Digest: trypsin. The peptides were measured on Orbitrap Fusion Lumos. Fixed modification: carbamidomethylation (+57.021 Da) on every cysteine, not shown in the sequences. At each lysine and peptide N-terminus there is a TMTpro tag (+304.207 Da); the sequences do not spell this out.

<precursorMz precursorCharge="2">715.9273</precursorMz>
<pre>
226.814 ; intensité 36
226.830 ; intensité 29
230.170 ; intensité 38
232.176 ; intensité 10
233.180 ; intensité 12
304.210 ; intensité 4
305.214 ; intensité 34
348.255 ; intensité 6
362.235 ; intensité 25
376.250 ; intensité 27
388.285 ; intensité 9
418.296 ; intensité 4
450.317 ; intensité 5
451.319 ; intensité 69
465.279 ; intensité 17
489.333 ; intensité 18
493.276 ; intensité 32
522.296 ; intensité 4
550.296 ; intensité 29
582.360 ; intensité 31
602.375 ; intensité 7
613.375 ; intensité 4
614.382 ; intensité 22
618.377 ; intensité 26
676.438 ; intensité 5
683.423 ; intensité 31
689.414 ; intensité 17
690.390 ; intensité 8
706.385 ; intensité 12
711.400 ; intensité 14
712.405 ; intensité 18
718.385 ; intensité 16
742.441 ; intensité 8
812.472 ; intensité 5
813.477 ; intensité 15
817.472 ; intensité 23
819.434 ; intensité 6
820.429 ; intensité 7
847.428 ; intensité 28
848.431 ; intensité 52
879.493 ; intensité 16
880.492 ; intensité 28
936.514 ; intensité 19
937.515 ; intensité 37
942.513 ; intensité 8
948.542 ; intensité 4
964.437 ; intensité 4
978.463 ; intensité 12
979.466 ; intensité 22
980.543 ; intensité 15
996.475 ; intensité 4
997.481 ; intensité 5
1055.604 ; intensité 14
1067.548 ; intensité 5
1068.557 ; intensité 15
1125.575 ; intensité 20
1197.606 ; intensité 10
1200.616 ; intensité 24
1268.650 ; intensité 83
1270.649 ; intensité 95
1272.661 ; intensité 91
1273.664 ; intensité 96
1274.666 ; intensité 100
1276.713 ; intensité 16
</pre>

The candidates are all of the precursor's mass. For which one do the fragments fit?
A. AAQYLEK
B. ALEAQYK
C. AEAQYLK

Option B. Match counts for b and y ions: 4 for A, 12 for B and 4 for C.

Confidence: almost certain
Peaks accounted for: 305.21 is whole tag | 348.26 is a1 | 376.25 is b1 | 451.32 is y1 | 489.33 is b2 | 614.38 is y2 | 618.38 is b3 | 689.41 is b4 | 742.44 is y3 | 813.48 is y4 | 817.47 is b5 | 942.51 is y5 | 980.54 is b6 | 1055.60 is y6
Likely co-fragmented peptide: GMGPAEMK, 2+, precursor 714.89. Ions: 493.28 is b2 | 550.30 is b3 | 582.36 is y2 | 711.40 is y3 | 718.39 is b5 | 847.43 is b6 | 879.49 is y5 | 936.51 is y6 | 978.46 is b7 | 1067.55 is y7